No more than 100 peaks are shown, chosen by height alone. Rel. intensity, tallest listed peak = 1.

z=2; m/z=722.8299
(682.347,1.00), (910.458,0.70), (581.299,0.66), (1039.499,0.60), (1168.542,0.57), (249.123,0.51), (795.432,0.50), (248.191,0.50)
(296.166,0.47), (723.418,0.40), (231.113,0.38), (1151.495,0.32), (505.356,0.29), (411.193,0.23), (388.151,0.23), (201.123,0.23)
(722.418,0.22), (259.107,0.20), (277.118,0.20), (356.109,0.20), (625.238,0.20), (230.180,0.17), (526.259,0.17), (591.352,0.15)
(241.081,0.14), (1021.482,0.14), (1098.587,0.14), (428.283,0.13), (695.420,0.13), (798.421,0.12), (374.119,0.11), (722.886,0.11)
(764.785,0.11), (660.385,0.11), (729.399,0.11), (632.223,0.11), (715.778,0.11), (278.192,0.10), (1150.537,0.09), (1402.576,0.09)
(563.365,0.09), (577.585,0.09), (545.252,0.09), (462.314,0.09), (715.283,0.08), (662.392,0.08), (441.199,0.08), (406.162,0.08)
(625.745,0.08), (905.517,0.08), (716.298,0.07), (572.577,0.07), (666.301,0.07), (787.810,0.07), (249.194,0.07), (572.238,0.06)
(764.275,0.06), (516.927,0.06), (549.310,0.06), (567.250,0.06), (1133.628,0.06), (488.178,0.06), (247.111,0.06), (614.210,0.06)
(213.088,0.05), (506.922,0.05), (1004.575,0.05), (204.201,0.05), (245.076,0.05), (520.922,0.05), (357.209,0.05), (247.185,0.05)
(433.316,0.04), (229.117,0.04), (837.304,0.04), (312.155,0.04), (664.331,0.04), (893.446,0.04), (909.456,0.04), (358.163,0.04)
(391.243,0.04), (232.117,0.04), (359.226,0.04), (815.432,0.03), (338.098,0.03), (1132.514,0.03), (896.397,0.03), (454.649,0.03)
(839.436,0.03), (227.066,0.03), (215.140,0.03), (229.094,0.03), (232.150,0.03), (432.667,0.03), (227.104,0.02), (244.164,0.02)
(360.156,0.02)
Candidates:
1. EFEEDLTGIDDR[Label:13C(6)] (0.99)
Formula: C54[13C]6H91N15O26 | Precursor mass error: -0.6 ppm | Matched intensity: 51% | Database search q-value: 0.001 | Organism: Homo sapiens | Observed mass: 1443.645 Da | Order not shown by the fragments: E1-F2, G8-I9, D11-R12
Marked peaks: 201.123 int DL-28 | 215.140 int LT | 227.066 int ED-18 | 229.117 int DL | 245.076 int ED | 249.123 a2 | 259.107 b2-18 | 277.118 b2 | 296.166 y2 | 356.109 int EED-18 | 358.163 int EDL | 374.119 int EED | 388.151 b3-18 | 406.162 b3 | 411.193 y3 | 581.299 y5 | 632.223 b5-18 | 664.331 y6-18 | 682.347 y6 | 795.432 y7 | 910.458 y8 | 1021.482 y9-18 | 1039.499 y9 | 1150.537 y10-18 | 1168.542 y10

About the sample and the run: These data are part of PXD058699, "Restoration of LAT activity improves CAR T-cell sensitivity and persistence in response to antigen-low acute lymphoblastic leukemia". Species: Homo sapiens. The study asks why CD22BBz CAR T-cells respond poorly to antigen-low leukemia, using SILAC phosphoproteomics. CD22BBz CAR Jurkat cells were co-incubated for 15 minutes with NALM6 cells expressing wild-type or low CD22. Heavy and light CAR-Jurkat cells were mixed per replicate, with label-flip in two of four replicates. Proteins were subjected to digestion with trypsin. Recorded on Q Exactive HF-X. Processing: isotope clusters collapsed and converted to charge 1; other peaks left as measured.